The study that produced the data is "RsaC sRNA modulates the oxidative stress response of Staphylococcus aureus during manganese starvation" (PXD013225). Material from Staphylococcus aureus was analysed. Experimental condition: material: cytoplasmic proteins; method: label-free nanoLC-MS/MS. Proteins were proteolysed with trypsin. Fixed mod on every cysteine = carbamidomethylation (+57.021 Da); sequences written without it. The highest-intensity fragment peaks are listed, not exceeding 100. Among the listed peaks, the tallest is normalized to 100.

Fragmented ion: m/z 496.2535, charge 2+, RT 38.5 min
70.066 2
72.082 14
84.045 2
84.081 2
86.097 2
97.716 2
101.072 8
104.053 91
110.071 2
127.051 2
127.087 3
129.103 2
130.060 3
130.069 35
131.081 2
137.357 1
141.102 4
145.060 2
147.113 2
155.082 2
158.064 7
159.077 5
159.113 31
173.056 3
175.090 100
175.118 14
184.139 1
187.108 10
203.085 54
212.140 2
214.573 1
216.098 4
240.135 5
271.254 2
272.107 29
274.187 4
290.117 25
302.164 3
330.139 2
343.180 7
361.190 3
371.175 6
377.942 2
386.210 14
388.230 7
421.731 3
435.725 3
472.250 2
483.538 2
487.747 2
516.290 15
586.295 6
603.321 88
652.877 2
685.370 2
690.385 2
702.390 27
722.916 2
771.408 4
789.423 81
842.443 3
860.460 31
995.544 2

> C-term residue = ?
R, arginine.

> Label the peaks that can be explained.
175.12 -> y1+ +R, 274.19 -> y2+ +V, 388.23 -> y3+ +N, 516.29 -> y4+ +Q, 603.32 -> y5+ +S, 302.16 -> y5++, 702.39 -> y6+ +V, 789.42 -> y7+ +S, 860.46 -> y8+ +A, 203.09 -> b2+ +MA, 290.12 -> b3+ +S, 586.30 -> y5-NH3+, 685.37 -> y6-NH3+, 771.41 -> y7-H2O+, 386.21 -> y7-H2O++, 842.44 -> y8-H2O+, 421.73 -> y8-H2O++, 272.11 -> b3-H2O+, 371.18 -> b4-H2O+, 175.09 -> a2+, 131.08 -> int(AS-CO), 159.08 -> int(AS), 159.11 -> int(SV-CO), 187.11 -> int(SV), 216.10 -> int(SQ), 330.14 -> int(SQN), 72.08 -> imm V, 84.05 -> imm Q-NH3, 101.07 -> imm Q, 104.05 -> imm M

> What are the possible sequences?
1. MASVSQNVR, confident

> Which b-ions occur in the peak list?
b2 and b3.

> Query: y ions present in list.
y1, y2, y3, y4, y5, y6, y7 and y8.

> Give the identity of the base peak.
The peak at m/z 175.090 is assigned to a2+, which represents the first 2 residues (MA), charge 1+, minus CO.

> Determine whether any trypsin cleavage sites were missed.
There are none.